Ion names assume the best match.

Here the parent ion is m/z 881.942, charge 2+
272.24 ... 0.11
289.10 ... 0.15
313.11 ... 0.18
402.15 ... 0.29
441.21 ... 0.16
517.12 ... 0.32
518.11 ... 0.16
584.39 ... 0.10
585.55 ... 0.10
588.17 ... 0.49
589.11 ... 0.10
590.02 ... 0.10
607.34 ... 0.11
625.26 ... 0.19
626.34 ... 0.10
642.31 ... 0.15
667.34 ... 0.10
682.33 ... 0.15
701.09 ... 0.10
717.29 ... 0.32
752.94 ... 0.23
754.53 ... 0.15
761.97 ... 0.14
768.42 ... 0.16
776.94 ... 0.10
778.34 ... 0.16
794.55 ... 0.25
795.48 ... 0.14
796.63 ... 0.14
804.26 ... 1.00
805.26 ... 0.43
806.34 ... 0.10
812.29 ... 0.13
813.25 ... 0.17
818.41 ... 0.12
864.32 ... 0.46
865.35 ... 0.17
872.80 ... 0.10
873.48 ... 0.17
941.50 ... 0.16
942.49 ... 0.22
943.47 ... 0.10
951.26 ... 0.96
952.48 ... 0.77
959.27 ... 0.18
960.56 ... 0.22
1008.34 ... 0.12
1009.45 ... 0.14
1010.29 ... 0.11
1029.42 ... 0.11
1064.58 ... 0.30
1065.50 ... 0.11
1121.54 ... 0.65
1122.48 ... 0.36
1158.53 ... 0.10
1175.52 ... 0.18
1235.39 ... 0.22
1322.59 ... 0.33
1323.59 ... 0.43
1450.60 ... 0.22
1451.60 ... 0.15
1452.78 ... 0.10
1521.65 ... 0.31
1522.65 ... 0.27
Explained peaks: 289.10: y2, 313.11: b3, 402.15: y3, 441.21: b4, 517.12: y4, 588.17: y5, 589.11: y5 M+1, 625.26: b6-NH3, 626.34: b6-NH3 M+1, 642.31: b6, 682.33: b7-NH3, 717.29: y6, 804.26: y7, 805.26: y7 M+1, 812.29: b8, 872.80: precursor-H2O^2+, 941.50: b9-H2O, 951.26: y8, 959.27: b9, 1029.42: b10-NH3, 1064.58: y9, 1065.50: y9 M+1, 1121.54: y10, 1122.48: y10 M+1, 1158.53: b11-NH3, 1175.52: b11, 1235.39: y11, 1322.59: y12, 1450.60: y13, 1451.60: y13 M+1, 1521.65: y14, 1522.65: y14 M+1
Matches:
1. LQAQSNGLFSEADLNR	firm
Elemental formula: C74H119N23O27
Matched intensity: 61%
Backbone bonds with an ion: 13 of 15
Species: Escherichia coli
Neutral mass: 1761.869 Da

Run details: Sampled organism(s): Escherichia coli. Recorded for this sample: material: cells. The peptides come from proteins digested with trypsin. Acquisition details: instrument LTQ Orbitrap Elite, fragmentation CID. The fragment scans are low resolution (about ±0.5 m/z).